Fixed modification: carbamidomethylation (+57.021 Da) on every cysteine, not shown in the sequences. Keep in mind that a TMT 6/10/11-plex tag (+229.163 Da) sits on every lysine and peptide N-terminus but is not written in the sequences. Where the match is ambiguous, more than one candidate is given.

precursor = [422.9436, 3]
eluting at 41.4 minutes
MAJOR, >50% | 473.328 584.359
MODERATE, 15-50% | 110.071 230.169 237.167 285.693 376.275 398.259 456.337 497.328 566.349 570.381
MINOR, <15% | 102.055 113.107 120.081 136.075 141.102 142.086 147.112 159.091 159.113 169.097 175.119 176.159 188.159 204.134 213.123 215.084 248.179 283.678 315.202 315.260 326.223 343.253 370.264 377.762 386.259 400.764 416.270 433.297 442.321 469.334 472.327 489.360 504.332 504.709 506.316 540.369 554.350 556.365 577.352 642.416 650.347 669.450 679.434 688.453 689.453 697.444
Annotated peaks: 473.328 y2; 584.359 b4; 376.275 y1; 566.349 b4-H2O; 230.169 cleaved tag; 497.328 b3; 398.259 b2; 285.693 y3 2+; 237.167 y2 2+; 570.381 y3; 556.365 a4; 697.444 b5; 370.264 a2; 469.334 a3; 669.450 a5; 679.434 b5-H2O
Proposed sequence: PAVSLPPK [95%]
Modifications: only the fixed ones
Calculated monoisotopic mass: 1265.8113 Da
Precursor mass error: -1.8 ppm
Taxon: Homo sapiens
Measured neutral mass: 1265.809 Da
Order taken from the database: P1-A2

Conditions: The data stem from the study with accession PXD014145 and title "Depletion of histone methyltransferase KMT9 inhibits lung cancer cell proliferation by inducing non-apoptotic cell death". The material is from Homo sapiens. The sample: strain: A549; material: cells; time: 3 days after transfection; medium: DMEM with 10% fetal calf serum; mixed conditions: siControl and siKMT9alpha knock-down, 4 replicates each. Proteins were subjected to digestion with trypsin. Spectra were acquired by HCD fragmentation; the instrument was Q Exactive.